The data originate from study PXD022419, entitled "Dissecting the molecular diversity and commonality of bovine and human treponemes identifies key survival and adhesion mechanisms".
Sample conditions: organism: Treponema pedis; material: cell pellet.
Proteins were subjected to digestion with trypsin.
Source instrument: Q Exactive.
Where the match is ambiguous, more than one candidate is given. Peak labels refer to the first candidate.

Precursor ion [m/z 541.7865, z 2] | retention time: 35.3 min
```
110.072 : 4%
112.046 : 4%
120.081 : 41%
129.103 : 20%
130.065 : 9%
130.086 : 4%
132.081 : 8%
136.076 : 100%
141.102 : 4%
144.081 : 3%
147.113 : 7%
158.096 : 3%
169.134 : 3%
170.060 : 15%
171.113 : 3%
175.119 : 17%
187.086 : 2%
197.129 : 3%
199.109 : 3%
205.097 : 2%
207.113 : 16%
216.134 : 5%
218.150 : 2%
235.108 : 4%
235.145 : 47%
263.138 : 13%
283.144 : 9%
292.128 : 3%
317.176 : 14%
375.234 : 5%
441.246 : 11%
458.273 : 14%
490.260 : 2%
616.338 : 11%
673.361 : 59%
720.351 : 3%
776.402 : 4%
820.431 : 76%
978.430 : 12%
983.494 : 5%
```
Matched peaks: 175.119 y1; 458.273 y4; 616.338 y6; 673.361 y7; 820.431 y8; 983.494 y9; 263.138 b2; 441.246 y4-NH3; 235.145 a2; 169.134 internal-PV-CO; 171.113 internal-TP-CO; 197.129 internal-PV; 199.109 internal-TP; 205.097 internal-FG; 120.081 imm(F); 136.076 imm(Y)
Best hit: VYFGGTPVSR
Estimated probability: 99%
Modified residues: none; Elemental formula: C50H75N13O14; Monoisotopic mass: 1081.5556 Da; Cleavages seen: 6 of 9; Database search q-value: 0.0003; From protein: Alpha-1,4 glucan phosphorylase (glgP, S5ZNQ0); Neutral mass: 1081.558 Da